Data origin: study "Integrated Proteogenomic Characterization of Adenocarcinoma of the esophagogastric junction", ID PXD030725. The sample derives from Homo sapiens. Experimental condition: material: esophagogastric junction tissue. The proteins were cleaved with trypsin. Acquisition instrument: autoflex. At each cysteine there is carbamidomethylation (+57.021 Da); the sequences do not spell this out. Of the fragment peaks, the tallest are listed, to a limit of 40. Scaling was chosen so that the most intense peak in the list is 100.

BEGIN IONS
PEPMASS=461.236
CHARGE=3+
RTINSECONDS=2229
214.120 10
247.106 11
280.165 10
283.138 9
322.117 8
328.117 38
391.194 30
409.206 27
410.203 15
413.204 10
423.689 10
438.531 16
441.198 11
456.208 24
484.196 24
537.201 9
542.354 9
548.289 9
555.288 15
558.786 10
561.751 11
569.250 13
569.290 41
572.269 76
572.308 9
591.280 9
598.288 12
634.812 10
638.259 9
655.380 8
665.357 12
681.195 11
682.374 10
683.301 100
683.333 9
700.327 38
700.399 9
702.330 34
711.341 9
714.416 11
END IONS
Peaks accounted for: 683.301 = y_5-NH3+, 572.269 = y_4+, 569.290 = b_5+, 700.327 = y_5+, 391.194 = y_3-H2O+, 409.206 = y_3+, 456.208 = y_7-NH3++, 569.250 = PDDIQ internal, 441.198 = PDDI internal, 561.751 = y_9-H2O++, 682.374 = b_6+, 634.812 = y_10++
Likeliest peptide: LKPDDIQYFDK
Conf.: 0.99
Next best: nothing close
Monoisotopic mass: 1380.6925 Da
Explained intensity: 52%
Cleavages seen: 5 of 10
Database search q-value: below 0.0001
Precursor neutral mass: 1380.686 Da
Peptide ends: one end was not made by the enzyme
Stretches of unproven order: K2-D5, F9-K11